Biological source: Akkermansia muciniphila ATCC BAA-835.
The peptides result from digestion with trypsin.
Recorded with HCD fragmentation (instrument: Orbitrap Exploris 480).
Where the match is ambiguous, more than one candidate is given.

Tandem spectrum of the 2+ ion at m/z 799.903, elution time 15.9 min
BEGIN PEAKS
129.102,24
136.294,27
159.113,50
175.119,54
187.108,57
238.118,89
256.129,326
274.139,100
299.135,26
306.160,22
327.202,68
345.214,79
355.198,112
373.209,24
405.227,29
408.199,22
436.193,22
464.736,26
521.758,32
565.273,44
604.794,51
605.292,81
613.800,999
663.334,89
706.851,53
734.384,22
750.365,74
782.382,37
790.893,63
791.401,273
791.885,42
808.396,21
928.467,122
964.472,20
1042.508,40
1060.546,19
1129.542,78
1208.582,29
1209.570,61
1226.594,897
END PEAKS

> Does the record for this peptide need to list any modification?
None to report.

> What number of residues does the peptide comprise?
Residues: 15.

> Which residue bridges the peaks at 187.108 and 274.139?
They sit 87.031 apart, and that matches serine (S) (residue mass 87.032).

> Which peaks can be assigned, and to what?
* 159.113 = a2
* 175.119 = y1
* 187.108 = b2
* 256.129 = b3-H2O
* 274.139 = b3
* 299.135 = int(PSN)
* 306.160 = y2
* 345.214 = a4
* 355.198 = b4-H2O
* 373.209 = b4
* 405.227 = y3
* 436.193 = int(PSNH)
* 464.736 = y8++
* 521.758 = y9++
* 565.273 = y10++
* 604.794 = y11-H2O++
* 605.292 = y11-NH3++
* 613.800 = y11++
* 663.334 = y12++
* 706.851 = y13++
* 734.384 = y6
* 750.365 = y14++
* 790.893 = precursor-H2O++
* 791.401 = y7
* 808.396 = b8
* 928.467 = y8
* 1042.508 = y9
* 1129.542 = y10
* 1208.582 = y11-H2O
* 1209.570 = y11-NH3
* 1226.594 = y11

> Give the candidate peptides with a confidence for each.
VSSVPSNHGESIVMR [very strong]

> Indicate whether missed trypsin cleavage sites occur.
No, none.

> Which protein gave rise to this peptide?
Type II secretion system protein E (Amuc_1586, B2ULL9), residues 249 to 263.